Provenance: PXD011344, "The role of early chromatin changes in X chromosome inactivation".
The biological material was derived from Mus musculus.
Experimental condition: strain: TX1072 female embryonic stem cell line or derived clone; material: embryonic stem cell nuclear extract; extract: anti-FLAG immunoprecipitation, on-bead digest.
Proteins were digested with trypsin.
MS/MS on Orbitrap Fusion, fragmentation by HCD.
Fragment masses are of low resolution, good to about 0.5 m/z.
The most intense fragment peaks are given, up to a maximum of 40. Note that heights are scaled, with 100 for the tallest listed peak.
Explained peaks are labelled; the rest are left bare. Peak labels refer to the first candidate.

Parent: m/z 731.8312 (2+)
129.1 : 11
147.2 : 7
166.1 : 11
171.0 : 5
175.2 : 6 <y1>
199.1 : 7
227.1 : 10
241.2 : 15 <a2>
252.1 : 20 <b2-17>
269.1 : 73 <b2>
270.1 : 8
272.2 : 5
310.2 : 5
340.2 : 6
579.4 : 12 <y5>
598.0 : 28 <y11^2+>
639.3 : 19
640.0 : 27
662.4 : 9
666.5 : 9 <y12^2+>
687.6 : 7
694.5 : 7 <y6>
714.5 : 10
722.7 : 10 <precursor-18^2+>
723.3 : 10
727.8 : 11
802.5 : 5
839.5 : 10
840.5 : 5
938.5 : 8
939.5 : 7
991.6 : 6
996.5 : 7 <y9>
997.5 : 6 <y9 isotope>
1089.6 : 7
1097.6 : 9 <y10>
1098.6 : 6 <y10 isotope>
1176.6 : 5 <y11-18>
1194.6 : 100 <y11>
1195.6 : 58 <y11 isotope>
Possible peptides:
1. MHPTGNMDVGFTR	confident
Modified residues: none | Precursor mass error: -1.0 ppm | Intensity explained: 63% | Bond coverage: 7 of 12 | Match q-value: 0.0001 | Source protein: DENN domain containing 2C (Dennd2c, E9Q4E4) | Protein positions: 1-13 | Species: Mus musculus | Measured neutral mass: 1461.648 Da | Order not fixed by the main ion series: G5-M7, V9-T12